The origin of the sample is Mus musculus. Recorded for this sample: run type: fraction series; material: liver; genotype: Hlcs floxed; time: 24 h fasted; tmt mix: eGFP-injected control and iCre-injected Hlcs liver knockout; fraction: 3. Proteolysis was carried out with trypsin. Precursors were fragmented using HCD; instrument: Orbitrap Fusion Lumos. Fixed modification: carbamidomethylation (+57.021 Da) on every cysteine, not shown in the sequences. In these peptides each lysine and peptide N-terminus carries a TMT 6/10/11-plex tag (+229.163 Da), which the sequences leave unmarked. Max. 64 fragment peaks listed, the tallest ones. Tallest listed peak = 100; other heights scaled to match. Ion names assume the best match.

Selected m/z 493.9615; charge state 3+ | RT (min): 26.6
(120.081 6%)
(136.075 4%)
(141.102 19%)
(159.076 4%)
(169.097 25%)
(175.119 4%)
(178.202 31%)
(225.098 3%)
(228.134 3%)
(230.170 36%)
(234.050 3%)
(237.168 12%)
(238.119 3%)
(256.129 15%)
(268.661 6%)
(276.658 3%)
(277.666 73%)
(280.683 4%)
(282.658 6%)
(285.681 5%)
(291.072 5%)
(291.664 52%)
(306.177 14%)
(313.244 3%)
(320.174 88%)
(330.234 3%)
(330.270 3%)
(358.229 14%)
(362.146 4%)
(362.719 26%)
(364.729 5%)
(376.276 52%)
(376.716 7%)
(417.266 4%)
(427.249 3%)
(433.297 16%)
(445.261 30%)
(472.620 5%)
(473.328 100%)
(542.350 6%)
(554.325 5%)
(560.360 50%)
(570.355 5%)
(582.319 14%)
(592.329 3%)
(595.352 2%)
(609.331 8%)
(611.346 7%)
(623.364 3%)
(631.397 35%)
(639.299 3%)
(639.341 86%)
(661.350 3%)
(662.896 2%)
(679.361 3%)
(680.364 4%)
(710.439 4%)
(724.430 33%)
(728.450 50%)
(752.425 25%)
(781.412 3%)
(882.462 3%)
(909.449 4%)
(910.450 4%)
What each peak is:
- PA-CO internal, 141.102
- AS internal, 159.076
- PA internal, 169.097
- SH internal, 225.098
- tag ion, 230.170
- y2++, 237.168
- PAS-H2O internal, 238.119
- PAS internal, 256.129
- y3++, 280.683
- b3-H2O++, 282.658
- b3++, 291.664
- b4++, 320.174
- a1, 330.234
- b1, 358.229
- y5++, 364.729
- y1, 376.276
- b5++, 376.716
- a2, 417.266
- b2-H2O, 427.249
- b2, 445.261
- y2, 473.328
- y3-H2O, 542.350
- a3, 554.325
- y3, 560.360
- b3, 582.319
- a4, 611.346
- y4, 631.397
- b4, 639.341
- y5-H2O, 710.439
- a5, 724.430
- y5, 728.450
- b5, 752.425
Match: QSHGIPASPK
Confidence: 0.99
Also possible: none in contention
Modified residues: only the fixed ones | Elemental formula: C60[13C]8H112N16[15N]2O18 | Intensity explained: 75% | From protein: Integrin beta-1 (Itgb1, P09055) | Neutral mass: 1478.863 Da | Specificity: one end was not made by the enzyme